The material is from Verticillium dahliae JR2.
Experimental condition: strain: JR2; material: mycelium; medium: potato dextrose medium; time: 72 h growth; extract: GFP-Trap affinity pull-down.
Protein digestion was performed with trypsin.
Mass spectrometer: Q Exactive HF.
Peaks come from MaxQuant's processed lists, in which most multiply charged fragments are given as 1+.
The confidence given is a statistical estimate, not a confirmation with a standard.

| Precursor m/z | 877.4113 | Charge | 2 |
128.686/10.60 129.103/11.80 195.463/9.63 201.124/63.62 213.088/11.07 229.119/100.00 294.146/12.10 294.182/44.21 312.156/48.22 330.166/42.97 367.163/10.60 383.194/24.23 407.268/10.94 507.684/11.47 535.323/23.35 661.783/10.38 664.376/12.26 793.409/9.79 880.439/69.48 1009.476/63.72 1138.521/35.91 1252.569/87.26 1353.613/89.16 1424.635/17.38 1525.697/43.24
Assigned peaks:
* 294.182 = y2+
* 407.268 = y3+
* 535.323 = y4+
* 664.376 = y5+
* 793.409 = y6+
* 880.439 = y7+
* 1009.476 = y8+
* 1138.521 = y9+
* 1252.569 = y10+
* 1353.613 = y11+
* 1424.635 = y12+
* 1525.697 = y13+
* 229.119 = b2+
* 330.166 = b3+
* 129.103 = y1-H2O+
* 312.156 = b3-H2O+
* 383.194 = b4-H2O+
* 201.124 = a2+
Possible peptides:
1. VETATNEESEEQLFK, 99%
Modifications: none
Calculated mass: 1752.8054 Da
Precursor error: +1.5 ppm
Matched intensity: 91%
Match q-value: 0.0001
Measured neutral mass: 1752.808 Da
Residues the ladder does not order: V1-E2, F14-K15